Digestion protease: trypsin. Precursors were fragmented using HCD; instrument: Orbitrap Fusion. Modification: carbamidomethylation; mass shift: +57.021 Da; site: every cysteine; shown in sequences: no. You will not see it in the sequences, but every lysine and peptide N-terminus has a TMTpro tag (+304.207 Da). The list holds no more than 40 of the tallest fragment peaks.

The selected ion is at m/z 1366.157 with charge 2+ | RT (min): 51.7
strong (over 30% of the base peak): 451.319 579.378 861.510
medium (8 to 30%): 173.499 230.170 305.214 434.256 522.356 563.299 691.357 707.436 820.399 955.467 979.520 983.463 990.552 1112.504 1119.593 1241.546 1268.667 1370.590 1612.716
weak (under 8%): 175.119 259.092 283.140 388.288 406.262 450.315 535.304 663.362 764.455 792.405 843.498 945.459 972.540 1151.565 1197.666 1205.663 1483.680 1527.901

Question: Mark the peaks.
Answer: 259.092 -> internal EE; 283.140 -> internal PGQ; 305.214 -> cleaved tag; 406.262 -> a1; 434.256 -> b1; 451.319 -> y1; 522.356 -> y2; 535.304 -> a2; 563.299 -> b2; 579.378 -> y3; 663.362 -> a3; 691.357 -> b3; 707.436 -> y4; 764.455 -> y5; 792.405 -> a4; 820.399 -> b4; 861.510 -> y6; 955.467 -> a5; 972.540 -> y7-18; 983.463 -> b5; 990.552 -> y7; 1112.504 -> b6; 1119.593 -> y8; 1241.546 -> b7; 1370.590 -> b8; 1483.680 -> b9; 1612.716 -> b10

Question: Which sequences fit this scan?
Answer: EEQEYEEELEEEPGQGAK 99%